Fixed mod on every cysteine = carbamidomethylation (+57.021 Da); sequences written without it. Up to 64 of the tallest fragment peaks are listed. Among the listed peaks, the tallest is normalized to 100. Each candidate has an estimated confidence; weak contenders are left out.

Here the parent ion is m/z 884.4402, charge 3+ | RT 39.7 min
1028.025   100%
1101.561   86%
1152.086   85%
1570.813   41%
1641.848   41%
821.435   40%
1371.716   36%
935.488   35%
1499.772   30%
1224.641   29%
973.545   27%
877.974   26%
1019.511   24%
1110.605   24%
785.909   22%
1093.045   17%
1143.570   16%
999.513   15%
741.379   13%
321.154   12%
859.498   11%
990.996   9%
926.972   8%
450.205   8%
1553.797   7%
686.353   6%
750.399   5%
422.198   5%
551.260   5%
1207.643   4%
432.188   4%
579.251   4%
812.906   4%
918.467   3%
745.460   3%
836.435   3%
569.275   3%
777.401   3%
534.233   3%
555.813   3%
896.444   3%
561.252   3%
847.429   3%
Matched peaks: 745.460 is y7, 859.498 is y8 +N, 973.545 is y9 +N, 1110.605 is y10 +H, 555.813 is y10²⁺, 1224.641 is y11 +N, 1371.716 is y12 +F, 686.353 is y12²⁺, 1499.772 is y13 +Q, 750.399 is y13²⁺, 1570.813 is y14 +A, 785.909 is y14²⁺, 1641.848 is y15 +A, 821.435 is y15²⁺, 877.974 is y16²⁺ +I, 935.488 is y17²⁺ +D, 999.513 is y18²⁺ +Q, 1028.025 is y19²⁺ +G, 1101.561 is y20²⁺ +F, 1152.086 is y21²⁺ +T, 450.205 is b5, 741.379 is y13-H2O²⁺, 1553.797 is y14-NH3, 777.401 is y14-NH3²⁺, 812.906 is y15-NH3²⁺, 926.972 is y17-NH3²⁺, 990.996 is y18-NH3²⁺, 1019.511 is y19-NH3²⁺, 1093.045 is y20-NH3²⁺, 1143.570 is y21-NH3²⁺, 432.188 is b5-H2O, 579.251 is b6-H2O
Sequence: GAGYTFGQDIAAQFNHNNGLSLISR (99%)
Elemental formula: C116H175N35O37 | Mass error: +3.8 ppm | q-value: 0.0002 | Order taken from the database: G1-Y4, G19-R25

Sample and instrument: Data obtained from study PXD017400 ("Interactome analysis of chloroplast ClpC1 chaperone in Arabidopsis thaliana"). The biological material was derived from Arabidopsis thaliana. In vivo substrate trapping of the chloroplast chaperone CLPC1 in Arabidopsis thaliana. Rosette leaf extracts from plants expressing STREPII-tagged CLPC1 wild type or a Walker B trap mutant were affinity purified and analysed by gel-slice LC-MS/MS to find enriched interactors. Recorded for this sample: material: rosette leaf, StrepTactin affinity eluate. Proteins were proteolysed with trypsin. The data come from Q Exactive.